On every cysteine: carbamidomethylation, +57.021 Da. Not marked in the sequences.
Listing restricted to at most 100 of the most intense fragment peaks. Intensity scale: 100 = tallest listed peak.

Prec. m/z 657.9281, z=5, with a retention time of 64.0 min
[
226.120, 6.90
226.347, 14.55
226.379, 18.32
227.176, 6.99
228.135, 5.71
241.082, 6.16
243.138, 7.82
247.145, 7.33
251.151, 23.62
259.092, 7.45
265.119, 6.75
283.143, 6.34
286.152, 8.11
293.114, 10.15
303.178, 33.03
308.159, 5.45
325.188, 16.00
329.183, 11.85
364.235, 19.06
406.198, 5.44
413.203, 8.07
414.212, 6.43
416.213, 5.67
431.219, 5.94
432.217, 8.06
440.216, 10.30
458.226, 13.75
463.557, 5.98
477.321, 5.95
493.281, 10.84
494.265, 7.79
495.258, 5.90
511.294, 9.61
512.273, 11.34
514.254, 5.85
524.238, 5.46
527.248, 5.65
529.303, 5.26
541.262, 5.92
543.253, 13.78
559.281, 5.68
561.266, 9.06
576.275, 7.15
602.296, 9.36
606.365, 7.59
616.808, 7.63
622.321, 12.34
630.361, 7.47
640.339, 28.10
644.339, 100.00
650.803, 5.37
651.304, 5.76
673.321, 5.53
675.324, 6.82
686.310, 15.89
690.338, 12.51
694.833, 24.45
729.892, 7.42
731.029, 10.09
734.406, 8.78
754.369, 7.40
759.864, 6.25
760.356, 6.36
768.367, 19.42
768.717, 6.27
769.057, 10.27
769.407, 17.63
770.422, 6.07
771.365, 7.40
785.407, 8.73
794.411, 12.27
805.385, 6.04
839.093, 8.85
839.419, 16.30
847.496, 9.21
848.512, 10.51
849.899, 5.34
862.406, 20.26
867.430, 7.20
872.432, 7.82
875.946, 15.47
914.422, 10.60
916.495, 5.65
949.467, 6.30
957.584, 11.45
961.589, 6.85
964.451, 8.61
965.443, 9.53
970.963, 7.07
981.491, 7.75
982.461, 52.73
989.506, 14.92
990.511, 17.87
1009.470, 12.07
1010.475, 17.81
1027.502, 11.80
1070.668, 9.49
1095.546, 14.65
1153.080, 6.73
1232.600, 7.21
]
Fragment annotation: 303.178 [y2] | 432.217 [y3] | 561.266 [y4] | 771.365 [y6] | 982.461 [y8] | 1095.546 [y9] | 1232.600 [y10] | 616.808 [y10++] | 729.892 [y12++] | 794.411 [y13++] | 875.946 [y14++] | 949.467 [y15++] | 576.275 [b5] | 602.296 [b10++] | 694.833 [b12++] | 463.557 [b12+++] | 768.367 [b13++] | 849.899 [b14++] | 914.422 [b15++] | 970.963 [b16++] | 1027.502 [b17++] | 731.029 [b18+++] | 768.717 [b19+++] | 839.093 [b21+++] | 286.152 [y2-NH3] | 414.212 [y3-H2O] | 543.253 [y4-H2O] | 964.451 [y8-H2O] | 965.443 [y8-NH3] | 785.407 [y13-H2O++] | 867.430 [y14-NH3++] | 650.803 [b11-NH3++] | 686.310 [b12-NH3++] | 759.864 [b13-NH3++] | 325.188 [int LPN] | 364.235 [int ILH] | 406.198 [int YEI] | 477.321 [int ILHL] | 493.281 [int EILH] | 651.304 [b11-NH3++ 13C] | 769.057 [b19+++ 13C]
Proposed peptides:
1. ADNKFNKEQQNAFYEILHLPNLN(-17.03)EEQR [tentative]
2. ADNKFNKEQQNAFYEILHLPN(-17.03)LNEEQR [doubtful]
Same sequence; the site is what is uncertain.
Measured neutral mass: 3284.604 Da

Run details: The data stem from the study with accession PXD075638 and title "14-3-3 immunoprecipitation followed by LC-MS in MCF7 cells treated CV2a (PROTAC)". The sample analysed here came from Homo sapiens. The study tests whether a molecular glue-based PROTAC (CV2a), linking a 14-3-3/ERα stabilizer to a VHL ligand, stabilizes the 14-3-3/ERα complex in cells. MCF7 cells were treated with vehicle (DMSO) or 10 µM CV2a for 6 or 24 h, and endogenous 14-3-3 was immunoprecipitated and its interactors were profiled by label-free LC-MS/MS. The proteins were cleaved with trypsin. The instrument was Orbitrap Exploris 480, and the fragmentation method was HCD.